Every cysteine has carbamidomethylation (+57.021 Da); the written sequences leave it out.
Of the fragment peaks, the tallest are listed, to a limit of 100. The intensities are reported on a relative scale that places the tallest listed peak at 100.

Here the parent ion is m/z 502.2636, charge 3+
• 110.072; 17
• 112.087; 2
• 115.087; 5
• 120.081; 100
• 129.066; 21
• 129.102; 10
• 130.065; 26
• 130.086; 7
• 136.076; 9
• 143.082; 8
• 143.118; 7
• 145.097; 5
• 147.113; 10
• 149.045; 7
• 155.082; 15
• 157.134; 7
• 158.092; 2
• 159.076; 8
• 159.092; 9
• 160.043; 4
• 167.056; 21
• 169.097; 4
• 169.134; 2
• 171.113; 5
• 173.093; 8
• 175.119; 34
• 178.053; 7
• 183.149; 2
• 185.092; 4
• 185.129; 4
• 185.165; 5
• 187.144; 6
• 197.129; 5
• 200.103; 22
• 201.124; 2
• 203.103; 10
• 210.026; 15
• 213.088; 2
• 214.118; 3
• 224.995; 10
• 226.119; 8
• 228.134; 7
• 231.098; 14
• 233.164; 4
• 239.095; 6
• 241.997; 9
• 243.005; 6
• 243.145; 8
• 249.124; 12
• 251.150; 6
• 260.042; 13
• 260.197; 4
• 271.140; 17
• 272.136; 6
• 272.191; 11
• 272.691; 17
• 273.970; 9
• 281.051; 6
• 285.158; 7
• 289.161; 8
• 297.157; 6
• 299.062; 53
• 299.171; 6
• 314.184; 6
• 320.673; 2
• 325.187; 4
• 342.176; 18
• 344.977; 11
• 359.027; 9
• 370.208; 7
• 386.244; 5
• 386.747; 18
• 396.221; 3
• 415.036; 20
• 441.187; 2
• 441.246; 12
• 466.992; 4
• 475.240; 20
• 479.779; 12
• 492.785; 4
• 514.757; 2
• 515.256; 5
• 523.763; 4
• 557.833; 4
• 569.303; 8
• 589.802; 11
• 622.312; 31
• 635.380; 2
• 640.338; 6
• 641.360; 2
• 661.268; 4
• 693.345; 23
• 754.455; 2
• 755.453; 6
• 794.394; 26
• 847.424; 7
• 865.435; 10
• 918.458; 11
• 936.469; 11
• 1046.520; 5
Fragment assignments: 175.119 (y1 +R), 289.161 (y2 +N), 475.240 (y3 +W), 622.312 (y4 +F), 693.345 (y5 +A), 794.394 (y6 +T), 865.435 (y7 +A), 936.469 (y8 +A), 129.066 (b2 +AG), 200.103 (b3 +A), 271.140 (b4 +A), 342.176 (b5 +A), 441.246 (b6 +V), 569.303 (b7 +Q), 640.338 (b8 +A), 158.092 (y1-NH3), 272.136 (y2-NH3), 847.424 (y7-H2O), 918.458 (y8-H2O), 1046.520 (y9-H2O), 523.763 (y9-H2O^2), 243.145 (a4), 314.184 (a5), 214.118 (int. AAA), 299.171 (int. AVQ), 370.208 (int. AAVQ), 112.087 (immonium R-NH3), 120.081 (immonium F), 159.092 (immonium W)
Suggested sequence: AGAAAVQAATAFWNR
Probability: 90%
Formula: C67H101N21O19 | Monoisotopic mass: 1503.7583 Da | Precursor error: +7.1 ppm | From protein: Dihydroorotate dehydrogenase A (Dihydroorotate oxidase A) (DHOdehase A) (DHODase A) (DHOD A) (FRAAL1902, Q0RPH9) | Protein positions: 276-290 | Neutral mass: 1503.769 Da

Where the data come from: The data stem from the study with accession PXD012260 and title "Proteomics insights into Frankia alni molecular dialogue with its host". The sample was obtained from Frankia alni ACN14a. Recorded for this sample: strain: ACN14a. Digestion enzyme: trypsin. Data acquired on Q Exactive.